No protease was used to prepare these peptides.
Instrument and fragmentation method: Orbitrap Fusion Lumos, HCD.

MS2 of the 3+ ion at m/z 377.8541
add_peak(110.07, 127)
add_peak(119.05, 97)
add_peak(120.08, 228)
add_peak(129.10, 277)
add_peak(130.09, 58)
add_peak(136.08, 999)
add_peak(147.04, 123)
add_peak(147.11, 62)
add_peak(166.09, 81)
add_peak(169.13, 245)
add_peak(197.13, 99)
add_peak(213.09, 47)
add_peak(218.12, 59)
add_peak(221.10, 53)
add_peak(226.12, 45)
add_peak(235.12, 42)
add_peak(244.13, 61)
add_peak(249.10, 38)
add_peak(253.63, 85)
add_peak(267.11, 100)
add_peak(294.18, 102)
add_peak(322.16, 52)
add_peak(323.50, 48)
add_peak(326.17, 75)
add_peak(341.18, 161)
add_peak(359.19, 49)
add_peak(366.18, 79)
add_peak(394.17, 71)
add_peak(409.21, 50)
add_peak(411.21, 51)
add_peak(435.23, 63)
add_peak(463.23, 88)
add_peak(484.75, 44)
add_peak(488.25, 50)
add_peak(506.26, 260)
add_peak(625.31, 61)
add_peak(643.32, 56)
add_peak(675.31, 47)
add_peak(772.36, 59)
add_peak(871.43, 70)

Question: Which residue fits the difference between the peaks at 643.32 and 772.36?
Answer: The gap equals 129.04 and corresponds to glutamate (E), which has a residue mass of 129.04.

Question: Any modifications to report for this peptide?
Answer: Nope.

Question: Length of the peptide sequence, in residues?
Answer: Residues: 9.

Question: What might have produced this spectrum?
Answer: YPVEHPDKF
ID confidence: 99%

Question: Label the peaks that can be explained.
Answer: 166.09 [y1] | 294.18 [y2] | 409.21 [y3] | 506.26 [y4] | 253.63 [y4++] | 643.32 [y5] | 322.16 [y5++] | 772.36 [y6] | 871.43 [y7] | 484.75 [y8++] | 323.50 [y8+++] | 488.25 [y4-H2O] | 625.31 [y5-H2O] | 169.13 [internal PV-CO] | 197.13 [internal PV] | 213.09 [internal PD] | 235.12 [internal HP] | 244.13 [internal DK] | 249.10 [internal EH-H2O] | 267.11 [internal EH] | 326.17 [internal PVE] | 341.18 [internal PDK] | 366.18 [internal VEH] | 463.23 [internal PVEH] | 675.31 [internal PVEHPD] | 110.07 [immonium H] | 120.08 [immonium F] | 136.08 [immonium Y]